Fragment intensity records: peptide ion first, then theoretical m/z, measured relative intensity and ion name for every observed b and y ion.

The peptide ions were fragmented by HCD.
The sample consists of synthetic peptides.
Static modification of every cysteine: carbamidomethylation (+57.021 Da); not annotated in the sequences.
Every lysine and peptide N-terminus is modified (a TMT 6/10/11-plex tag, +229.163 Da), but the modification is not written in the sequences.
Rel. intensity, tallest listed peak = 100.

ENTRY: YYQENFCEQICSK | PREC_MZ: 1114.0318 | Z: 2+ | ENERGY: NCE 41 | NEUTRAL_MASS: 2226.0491
1491.641:12 "b9"
1414.666:8 "y9"
1363.583:10 "b8"
1153.554:12 "y7"
1074.509:25 "b6"
993.524:21 "y6"
927.441:35 "b5"
864.481:22 "y5"
813.398:46 "b4"
736.422:36 "y4"
684.355:46 "b3"
623.338:61 "y3"
556.297:47 "b2"
463.308:42 "y2"
393.234:100 "b1"
376.276:35 "y1"

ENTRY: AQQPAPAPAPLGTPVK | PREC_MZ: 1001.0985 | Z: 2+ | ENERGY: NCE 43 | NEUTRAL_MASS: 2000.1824
1108.693:11 "y9"
1061.594:6 "b9"
940.603:33 "y7"
893.504:15 "b7"
843.550:4 "y6"
730.466:20 "y5"
725.414:31 "b5"
673.445:8 "y4"
654.377:13 "b4"
572.397:98 "y3"
557.324:100 "b3"
475.344:8 "y2"
429.266:94 "b2"
376.276:58 "y1"
301.207:61 "b1"

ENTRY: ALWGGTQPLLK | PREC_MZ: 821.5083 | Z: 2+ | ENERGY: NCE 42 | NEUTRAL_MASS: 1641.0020
1228.725:2 "y9"
1153.657:2 "b9"
1042.646:4 "y8"
985.624:2 "y7"
943.520:14 "b7"
928.603:1 "y6"
827.555:2 "y5"
815.461:10 "b6"
714.414:12 "b5"
699.497:42 "y4"
657.392:11 "b4"
602.444:5 "y3"
600.371:16 "b3"
489.360:24 "y2"
414.291:66 "b2"
376.276:45 "y1"
301.207:100 "b1"

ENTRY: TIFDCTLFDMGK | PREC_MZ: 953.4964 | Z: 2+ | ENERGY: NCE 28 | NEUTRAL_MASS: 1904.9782
1575.775:12 "y11"
1473.696:8 "b10"
1462.691:25 "y10"
1342.655:55 "b9"
1315.622:23 "y9"
1227.628:17 "b8"
1200.595:69 "y8"
1080.560:18 "b7"
1040.565:12 "y7"
967.476:13 "b6"
866.428:10 "b5"
826.433:31 "y5"
706.397:100 "b4"
679.365:32 "y4"
591.370:20 "b3"
564.338:98 "y3"
444.302:45 "b2"
433.297:27 "y2"
376.276:20 "y1"
331.218:41 "b1"

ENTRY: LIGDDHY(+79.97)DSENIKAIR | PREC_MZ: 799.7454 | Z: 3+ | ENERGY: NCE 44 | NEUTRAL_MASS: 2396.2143
1274.727:5 "y9"
1159.700:7 "y8"
1072.668:4 "y7"
943.625:6 "y6"
880.473:7 "b6"
829.582:4 "y5"
827.911:4 "y11^2"
743.414:80 "b5"
716.498:9 "y4"
663.284:3 "b9^2"
637.867:3 "y9^2"
628.387:38 "b4"
619.768:12 "b8^2"
580.353:21 "y8^2"
562.255:5 "b7^2"
513.360:9 "b3"
472.316:10 "y6^2"
456.338:27 "b2"
440.740:17 "b6^2"
415.295:3 "y5^2"
359.240:25 "y3"
358.753:2 "y4^2"
343.254:100 "b1"
288.203:49 "y2"
175.119:86 "y1"

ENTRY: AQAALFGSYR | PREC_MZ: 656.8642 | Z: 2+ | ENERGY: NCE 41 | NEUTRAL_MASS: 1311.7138
1012.521:26 "y9"
975.546:11 "b8"
888.514:14 "b7"
884.462:21 "y8"
831.493:18 "b6"
813.425:18 "y7"
742.388:11 "y6"
684.424:74 "b5"
629.304:15 "y5"
571.340:100 "b4"
500.303:42 "b3"
482.236:12 "y4"
429.266:41 "b2"
425.214:3 "y3"
338.182:10 "y2"
301.207:40 "b1"
175.119:48 "y1"

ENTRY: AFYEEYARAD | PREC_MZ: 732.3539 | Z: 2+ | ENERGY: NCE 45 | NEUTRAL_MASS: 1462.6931
1163.500:5 "y9"
1103.525:7 "b7"
1032.488:8 "b6"
1016.432:6 "y8"
869.424:62 "b5"
853.369:5 "y7"
740.382:77 "b4"
724.326:15 "y6"
611.339:56 "b3"
595.283:28 "y5"
448.276:83 "b2"
432.220:13 "y4"
361.183:13 "y3"
301.207:100 "b1"
205.082:13 "y2"
134.045:10 "y1"